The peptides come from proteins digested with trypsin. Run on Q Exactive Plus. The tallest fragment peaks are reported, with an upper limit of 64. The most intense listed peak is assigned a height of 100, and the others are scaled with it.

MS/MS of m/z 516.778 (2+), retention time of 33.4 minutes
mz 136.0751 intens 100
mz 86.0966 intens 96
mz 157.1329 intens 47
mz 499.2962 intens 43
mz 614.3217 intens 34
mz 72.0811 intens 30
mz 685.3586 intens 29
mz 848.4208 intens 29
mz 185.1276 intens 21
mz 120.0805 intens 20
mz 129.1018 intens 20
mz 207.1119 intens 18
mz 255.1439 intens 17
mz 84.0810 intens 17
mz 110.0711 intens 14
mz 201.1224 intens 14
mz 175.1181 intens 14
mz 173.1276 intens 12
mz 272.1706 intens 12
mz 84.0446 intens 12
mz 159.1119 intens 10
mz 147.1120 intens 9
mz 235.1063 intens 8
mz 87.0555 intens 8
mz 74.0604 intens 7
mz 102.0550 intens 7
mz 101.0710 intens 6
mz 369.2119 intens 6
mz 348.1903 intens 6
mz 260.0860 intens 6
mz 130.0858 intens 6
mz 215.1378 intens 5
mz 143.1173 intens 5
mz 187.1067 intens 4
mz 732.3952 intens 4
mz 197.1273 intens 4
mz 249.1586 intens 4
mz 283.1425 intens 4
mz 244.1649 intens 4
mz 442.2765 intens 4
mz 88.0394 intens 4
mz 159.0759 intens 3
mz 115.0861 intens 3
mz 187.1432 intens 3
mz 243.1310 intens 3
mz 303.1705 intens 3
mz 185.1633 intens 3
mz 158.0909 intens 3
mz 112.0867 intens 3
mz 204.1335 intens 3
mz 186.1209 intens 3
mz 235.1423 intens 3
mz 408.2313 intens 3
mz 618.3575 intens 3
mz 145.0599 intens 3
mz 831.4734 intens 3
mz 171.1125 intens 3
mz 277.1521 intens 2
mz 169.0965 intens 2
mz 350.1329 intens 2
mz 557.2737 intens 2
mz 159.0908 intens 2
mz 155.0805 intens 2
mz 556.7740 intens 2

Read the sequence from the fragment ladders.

With a charge of 2+, the precursor at m/z 516.778 amounts to 1031.541 Da as a neutral molecule.

y ions, from the C-terminus, starting at water plus a proton (19.018):
y1 175.1181: +156.1003 = R
y2 272.1706: +97.0525 = P
y4 442.2765: +170.1059 = maybe A + V, or G + L/I; order not shown
y5 499.2962: +57.0197 = G
y6 614.3217: +115.0255 = D
y7 685.3586: +71.0369 = A
y8 848.4208: +163.0622 = Y
From the final y ion to the full peptide (MH+): 184.13 = maybe A + L/I; order not shown

Beginning at a proton (1.007), read the b ions from the N-terminus:
b2 185.1276: +184.1203 = maybe A + L/I; order not shown
b3 348.1903: +163.0627 = Y

These steps get as far as (184.1203 Da)YADG(170.1059 Da)PR, leaving the gaps open.

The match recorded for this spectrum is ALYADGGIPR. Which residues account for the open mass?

AL accounts for the 184.1203 gap (calc. 184.121).
GI accounts for the 170.1059 gap (calc. 170.106).
Its calculated mass is 1031.540 Da, and the precursor gives 1031.541.

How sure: 99%
Annotated peaks:
  175.1181 y1 +R
  272.1706 y2 +P
  442.2765 y4 +GI
  499.2962 y5 +G
  614.3217 y6 +D
  685.3586 y7 +A
  848.4208 y8 +Y
  185.1276 b2 +AL
  348.1903 b3 +Y
  158.0909 y1-NH3
  255.1439 y2-NH3
  157.1329 a2
  143.1173 int(GI-CO)
  171.1125 int(GI)
  207.1119 int(YA-CO)
  235.1063 int(YA)
  249.1586 int(LY-CO)
  277.1521 int(LY)
  350.1329 int(YAD)
  86.0966 L/I immonium
  88.0394 D immonium
  112.0867 R-NH3 immonium
  136.0751 Y immonium